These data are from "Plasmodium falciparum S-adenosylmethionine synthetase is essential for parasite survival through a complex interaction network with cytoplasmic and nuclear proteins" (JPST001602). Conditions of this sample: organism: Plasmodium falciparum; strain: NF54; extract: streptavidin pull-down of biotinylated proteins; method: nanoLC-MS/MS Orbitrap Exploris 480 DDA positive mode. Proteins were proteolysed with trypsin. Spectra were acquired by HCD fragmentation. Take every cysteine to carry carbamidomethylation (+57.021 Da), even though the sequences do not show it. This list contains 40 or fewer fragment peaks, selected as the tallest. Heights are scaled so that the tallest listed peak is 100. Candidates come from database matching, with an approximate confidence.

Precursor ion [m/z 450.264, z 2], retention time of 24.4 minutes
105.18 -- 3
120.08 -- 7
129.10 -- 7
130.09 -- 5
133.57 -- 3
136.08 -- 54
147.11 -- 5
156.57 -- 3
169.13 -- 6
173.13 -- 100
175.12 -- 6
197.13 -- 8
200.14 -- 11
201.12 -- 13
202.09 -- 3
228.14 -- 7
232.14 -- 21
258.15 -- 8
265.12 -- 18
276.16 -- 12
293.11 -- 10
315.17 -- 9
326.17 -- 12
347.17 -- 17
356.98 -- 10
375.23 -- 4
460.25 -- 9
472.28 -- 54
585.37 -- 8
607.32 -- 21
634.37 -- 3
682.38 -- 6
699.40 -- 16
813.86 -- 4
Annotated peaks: y1 +K at 147.11, y2 +E at 276.16, y4 +PV at 472.28, y5 +I at 585.37, y6 +N at 699.40, b2 +SL at 201.12, b3 +N at 315.17, y1-H2O at 129.10, y1-NH3 at 130.09, y2-H2O at 258.15, y6-NH3 at 682.38, a2 at 173.13, int. PV-CO at 169.13, int. PV at 197.13, int. LN-CO at 200.14, int. LN at 228.14, int. PVE at 326.17
Putative IDs:
  SLNIPVEK (very high)
Intensity explained: 60%
Backbone bonds with an ion: 5 of 7